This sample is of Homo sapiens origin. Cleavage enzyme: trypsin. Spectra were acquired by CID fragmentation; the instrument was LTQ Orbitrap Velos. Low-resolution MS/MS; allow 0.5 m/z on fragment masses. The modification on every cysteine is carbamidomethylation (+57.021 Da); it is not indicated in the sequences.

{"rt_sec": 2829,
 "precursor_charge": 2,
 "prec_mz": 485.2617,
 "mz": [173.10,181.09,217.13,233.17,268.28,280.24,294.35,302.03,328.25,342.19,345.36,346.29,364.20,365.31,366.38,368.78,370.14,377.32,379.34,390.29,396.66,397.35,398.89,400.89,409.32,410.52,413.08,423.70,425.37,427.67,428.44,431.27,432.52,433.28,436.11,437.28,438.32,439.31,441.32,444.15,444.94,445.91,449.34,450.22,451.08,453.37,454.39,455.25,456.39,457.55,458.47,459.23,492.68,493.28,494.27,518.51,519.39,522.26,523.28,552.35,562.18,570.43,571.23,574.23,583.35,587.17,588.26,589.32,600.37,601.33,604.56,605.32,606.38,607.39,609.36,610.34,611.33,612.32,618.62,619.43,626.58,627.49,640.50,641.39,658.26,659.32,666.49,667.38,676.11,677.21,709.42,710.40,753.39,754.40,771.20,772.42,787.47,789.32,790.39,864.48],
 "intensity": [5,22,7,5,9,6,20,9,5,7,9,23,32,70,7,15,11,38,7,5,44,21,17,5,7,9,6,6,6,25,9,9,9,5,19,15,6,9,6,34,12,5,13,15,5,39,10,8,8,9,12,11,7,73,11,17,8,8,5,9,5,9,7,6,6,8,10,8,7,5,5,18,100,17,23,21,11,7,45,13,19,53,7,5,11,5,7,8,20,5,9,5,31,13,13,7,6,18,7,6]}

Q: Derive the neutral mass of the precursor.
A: Applying (m/z − 1.00728) × 2 yields 968.509 Da.

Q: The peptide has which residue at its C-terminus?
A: Arginine, written R.

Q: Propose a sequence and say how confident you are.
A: DTM(+15.99)LQALR(+6.02)
Estimated confidence: 0.99
Runners-up: -

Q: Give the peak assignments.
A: {"181.09": "y1", "217.13": "b2", "294.35": "y2", "364.20": "b3", "365.31": "y3", "366.38": "y3 iso1", "377.32": "y6^2", "493.28": "y4", "494.27": "y4 iso1", "587.17": "b5-18", "605.32": "b5", "606.38": "y5", "607.39": "y5 iso1", "658.26": "b6-18", "676.11": "b6", "677.21": "b6 iso1", "753.39": "y6", "754.40": "y6 iso1", "789.32": "b7", "790.39": "b7 iso1"}

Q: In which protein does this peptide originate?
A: Stalled ribosome sensor GCN1 (GCN1, Q92616), residues 2402 to 2409.

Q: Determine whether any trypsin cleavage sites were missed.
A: No, none.

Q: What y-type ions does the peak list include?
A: y1, y2, y3, y4, y5 and y6.

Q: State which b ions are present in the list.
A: b2, b3, b5, b6 and b7.